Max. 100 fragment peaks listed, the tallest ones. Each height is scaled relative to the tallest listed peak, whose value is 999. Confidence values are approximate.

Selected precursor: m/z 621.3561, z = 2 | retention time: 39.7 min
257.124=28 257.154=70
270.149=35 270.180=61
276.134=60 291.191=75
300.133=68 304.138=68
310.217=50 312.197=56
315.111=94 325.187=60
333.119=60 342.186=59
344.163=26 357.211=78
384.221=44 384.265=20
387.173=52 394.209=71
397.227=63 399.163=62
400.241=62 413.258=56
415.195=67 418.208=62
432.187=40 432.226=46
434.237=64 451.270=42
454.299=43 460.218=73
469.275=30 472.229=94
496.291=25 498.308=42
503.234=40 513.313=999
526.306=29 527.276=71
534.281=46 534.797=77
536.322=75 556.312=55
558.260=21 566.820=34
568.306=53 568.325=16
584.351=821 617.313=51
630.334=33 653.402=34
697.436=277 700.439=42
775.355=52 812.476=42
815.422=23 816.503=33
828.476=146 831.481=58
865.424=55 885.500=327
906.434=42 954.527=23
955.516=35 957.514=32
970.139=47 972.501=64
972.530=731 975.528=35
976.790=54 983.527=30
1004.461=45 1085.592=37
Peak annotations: y4 at 513.313, y5 at 584.351, y9 at 972.530, y8 at 885.500, y6 at 697.436, y7 at 828.476, b4 at 357.211, y10-NH3 2+ at 534.797, b3 at 270.180, y4-NH3 at 496.291, y9-H2O at 954.527
Interpretation: GVLSGMLAPIQR
P(correct): 99%
Not ruled out: -
Calculated monoisotopic mass: 1240.6962 Da
Error: +1.2 ppm
Explained intensity: 53%
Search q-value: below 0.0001
Organism: Caulobacter vibrioides

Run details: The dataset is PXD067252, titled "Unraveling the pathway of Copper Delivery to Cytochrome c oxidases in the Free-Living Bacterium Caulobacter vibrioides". Material from Caulobacter vibrioides NA1000 was analysed. Washed cell pellets lysed by pressure disruption with 0.01% SDS; FASP with DTT/iodoacetamide and overnight trypsin digestion; nanoElute C18 25 cm nano-LC coupled to timsTOF Pro, DDA-PASEF, Mascot search. Experimental condition: strain: NA1000; material: whole cells. The peptides come from proteins digested with trypsin. Data were collected on timsTOF Pro.